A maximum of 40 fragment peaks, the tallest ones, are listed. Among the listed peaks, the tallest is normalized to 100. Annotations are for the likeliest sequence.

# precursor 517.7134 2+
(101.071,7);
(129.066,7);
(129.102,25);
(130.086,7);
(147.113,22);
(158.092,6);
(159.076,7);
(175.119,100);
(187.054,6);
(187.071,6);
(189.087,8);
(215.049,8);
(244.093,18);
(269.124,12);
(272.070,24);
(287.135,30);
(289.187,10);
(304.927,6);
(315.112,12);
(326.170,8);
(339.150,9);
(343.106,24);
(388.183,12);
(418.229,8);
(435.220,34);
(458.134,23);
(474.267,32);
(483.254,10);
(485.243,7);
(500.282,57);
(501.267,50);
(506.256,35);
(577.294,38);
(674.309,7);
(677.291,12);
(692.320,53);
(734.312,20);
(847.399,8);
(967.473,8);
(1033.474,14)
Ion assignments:
y(1)-H2O 129.102
y(1)-NH3 130.086
y(1) 147.113
a(2) 187.054
b(2) 215.049
int. GAD 244.093
b(3) 272.070
a(4) 315.112
b(4) 343.106
y(5) 435.220
b(5) 458.134
y(6) 506.256
y(7) 577.294
y(8)-H2O 674.309
y(8) 692.320
Shortlist: {"C(pyrocam)AGADAAGGSSK": "medium"}
Neutral mass: 1033.412 Da

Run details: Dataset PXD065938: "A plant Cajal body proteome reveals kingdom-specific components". Sample source (organism): Nicotiana benthamiana. The sample: material: leaf nuclear fractions and isolated Cajal bodies; extract: fluorescence-activated sorted nuclei and particles, crosslink reversed; method: label-free, Orbitrap Exploris 480, top20 HCD; pooled peak list. Proteolytic enzyme: trypsin. Fragments with a clear isotope pattern were recalculated as singly charged ions.